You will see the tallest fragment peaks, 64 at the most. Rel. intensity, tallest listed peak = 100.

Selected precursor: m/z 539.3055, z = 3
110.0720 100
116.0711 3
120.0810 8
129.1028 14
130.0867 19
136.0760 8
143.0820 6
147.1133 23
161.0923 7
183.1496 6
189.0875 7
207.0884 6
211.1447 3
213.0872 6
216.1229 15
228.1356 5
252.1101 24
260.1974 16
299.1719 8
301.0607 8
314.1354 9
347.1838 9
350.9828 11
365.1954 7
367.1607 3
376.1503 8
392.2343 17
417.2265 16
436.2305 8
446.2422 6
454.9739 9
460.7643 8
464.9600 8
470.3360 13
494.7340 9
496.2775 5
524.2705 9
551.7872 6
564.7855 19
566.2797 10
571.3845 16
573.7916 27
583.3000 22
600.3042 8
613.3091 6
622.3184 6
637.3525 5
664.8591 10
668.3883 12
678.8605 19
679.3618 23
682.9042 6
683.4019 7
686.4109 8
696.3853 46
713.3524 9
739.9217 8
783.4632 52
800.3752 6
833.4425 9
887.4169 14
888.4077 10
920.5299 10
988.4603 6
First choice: HNIAFIHPDTPIIK
Est. probability: 0.99
Other candidates: -
Modified residues: none
Molecular formula: C76H118N20O19
Calculated mass: 1614.8882 Da
Intensity explained: 77%
Bonds covered: 13 of 13
From protein: 5'-AMP-activated protein kinase subunit gamma-2 (PRKAG2, Q9UGJ0)
Position in protein: 434-447
Species: Homo sapiens
Measured neutral mass: 1614.895 Da
Marked peaks:
110.0720 100 H immonium
116.0711 3 ?
120.0810 8 F immonium
129.1028 14 y1-H2O
130.0867 19 y1-NH3
136.0760 8 ?
143.0820 6 ?
147.1133 23 y1
161.0923 7 ?
183.1496 6 internal PI-CO
189.0875 7 ?
207.0884 6 ?
211.1447 3 internal PI
213.0872 6 internal PD
216.1229 15 ?
228.1356 5 internal NI
252.1101 24 b2
260.1974 16 y2
299.1719 8 internal NIA
301.0607 8 ?
314.1354 9 internal PDT
347.1838 9 b3-H2O
350.9828 11 ?
365.1954 7 b3
367.1607 3 ?
376.1503 8 ?
392.2343 17 y7++
417.2265 16 b7++
436.2305 8 b4
446.2422 6 internal NIAF
454.9739 9 ?
460.7643 8 y8++
464.9600 8 ?
470.3360 13 y4
494.7340 9 ?
496.2775 5 ?
524.2705 9 internal PDTPI
551.7872 6 ?
564.7855 19 b10-H2O++
566.2797 10 b5-NH3
571.3845 16 y5
573.7916 27 b10++
583.3000 22 b5
600.3042 8 ?
613.3091 6 b11-H2O++
622.3184 6 b11++
637.3525 5 ?
664.8591 10 ?
668.3883 12 a6
678.8605 19 b12++
679.3618 23 b6-NH3
682.9042 6 y12++
683.4019 7 y12++ iso1
686.4109 8 y6
696.3853 46 b6
713.3524 9 ?
739.9217 8 y13++
783.4632 52 y7
800.3752 6 ?
833.4425 9 b7
887.4169 14 ?
888.4077 10 ?
920.5299 10 y8
988.4603 6 ?

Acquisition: Organism: Homo sapiens. Fragmentation | HCD.